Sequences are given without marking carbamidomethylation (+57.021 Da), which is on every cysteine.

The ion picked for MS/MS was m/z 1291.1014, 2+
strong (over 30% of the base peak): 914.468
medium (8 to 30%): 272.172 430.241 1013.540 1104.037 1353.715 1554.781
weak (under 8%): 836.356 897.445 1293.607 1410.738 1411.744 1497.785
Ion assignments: 272.172 -> y2 +PR, 430.241 -> y4 +GT, 914.468 -> y10, 1013.540 -> y11 +V, 1353.715 -> y15, 1410.738 -> y16 +G, 1497.785 -> y17 +S, 1554.781 -> y18 +G, 1104.037 -> y26²⁺, 897.445 -> y10-NH3
Leading candidate: VDCPGPGSGAEGSGPGSVVPGSSGVGTPR, probability 90%
Modified residues: only the fixed ones; Elemental formula: C105H169N33O41S; Error: +0.3 ppm; Intensity explained: 92%; Cleavages seen: 9 of 28; Protein match: Transcription initiation factor TFIID subunit 4 (TAF4, O00268); Protein positions: 1020-1048; Taxon: Homo sapiens; Order not shown by the fragments: V1-C3, P4-E11, P15-V18, P20-V25, G26-T27, P28-R29

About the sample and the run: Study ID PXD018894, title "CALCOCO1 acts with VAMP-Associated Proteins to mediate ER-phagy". Biological source: Homo sapiens. Proteins were digested with trypsin. Fragment spectra were generated by HCD and measured on Q Exactive.